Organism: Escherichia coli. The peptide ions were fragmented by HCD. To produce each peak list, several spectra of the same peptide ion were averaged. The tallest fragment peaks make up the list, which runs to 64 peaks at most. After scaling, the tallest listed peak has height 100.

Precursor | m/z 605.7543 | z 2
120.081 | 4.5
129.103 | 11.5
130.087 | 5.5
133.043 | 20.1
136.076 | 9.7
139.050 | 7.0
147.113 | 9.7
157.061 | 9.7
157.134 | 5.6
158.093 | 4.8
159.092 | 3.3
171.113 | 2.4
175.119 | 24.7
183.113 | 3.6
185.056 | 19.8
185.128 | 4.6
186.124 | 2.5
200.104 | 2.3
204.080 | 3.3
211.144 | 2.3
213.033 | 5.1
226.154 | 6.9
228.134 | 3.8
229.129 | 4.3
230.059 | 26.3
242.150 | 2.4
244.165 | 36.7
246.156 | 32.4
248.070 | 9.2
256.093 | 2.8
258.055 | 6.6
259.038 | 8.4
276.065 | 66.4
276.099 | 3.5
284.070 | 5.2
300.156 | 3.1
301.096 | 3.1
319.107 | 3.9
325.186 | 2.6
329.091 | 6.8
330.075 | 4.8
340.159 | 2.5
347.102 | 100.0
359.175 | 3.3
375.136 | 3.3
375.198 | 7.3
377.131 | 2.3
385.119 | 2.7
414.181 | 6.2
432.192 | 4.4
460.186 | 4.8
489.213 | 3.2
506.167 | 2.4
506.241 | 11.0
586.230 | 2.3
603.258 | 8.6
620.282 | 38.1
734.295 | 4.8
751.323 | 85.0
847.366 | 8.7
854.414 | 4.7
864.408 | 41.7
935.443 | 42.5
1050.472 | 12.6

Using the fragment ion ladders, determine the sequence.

Precursor m/z = 605.7543, charge = 2+, neutral mass = 1209.494 Da.

y series (read from the C-terminus; start 19.018, water plus a proton):
y1 175.119: +156.101 = R
y2 246.156: +71.037 = A
y3 375.198: +129.042 = E
y4 506.241: +131.043 = M
y5 620.282: +114.041 = N
y6 751.323: +131.041 = M
y7 864.408: +113.085 = L/I
y8 935.443: +71.035 = A
y9 1050.472: +115.029 = D
Delta (MH+ - last y): 160.03 = a gap, perhaps C + G

Stepping through the b ions from the N-terminus, beginning from a proton (1.007):
b? 276.065: +275.058 = an open gap
b? 347.102: +71.037 = A
b? 460.186: +113.084 = L/I

These singly charged ions give only part of the sequence: <160.03>DALMNMEAR. I and L are not distinguished.

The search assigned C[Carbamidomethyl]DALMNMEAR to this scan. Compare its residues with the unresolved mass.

160.03: C[Carbamidomethyl], 160.031 by calculation
Peptide mass: 1209.494 Da (calculated).

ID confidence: 0.99
Peaks accounted for:
133.043,a_1+
157.134,int AL-CO
158.093,y_1-NH3+
175.119,y_1+
185.128,int AL
229.129,y_2-NH3+
246.156,y_2+
248.070,a_2+
258.055,b_2-H2O+
276.065,b_2+
300.156,int DAL
319.107,a_3+
329.091,b_3-H2O+
347.102,b_3+
359.175,int LMN
375.136,int NME
375.198,y_3+
377.131,int MNM
432.192,a_4+
460.186,b_4+
489.213,y_4-NH3+
506.167,int MNME
506.241,y_4+
603.258,y_5-NH3+
620.282,y_5+
734.295,y_6-NH3+
751.323,y_6+
864.408,y_7+
935.443,y_8+
1050.472,y_9+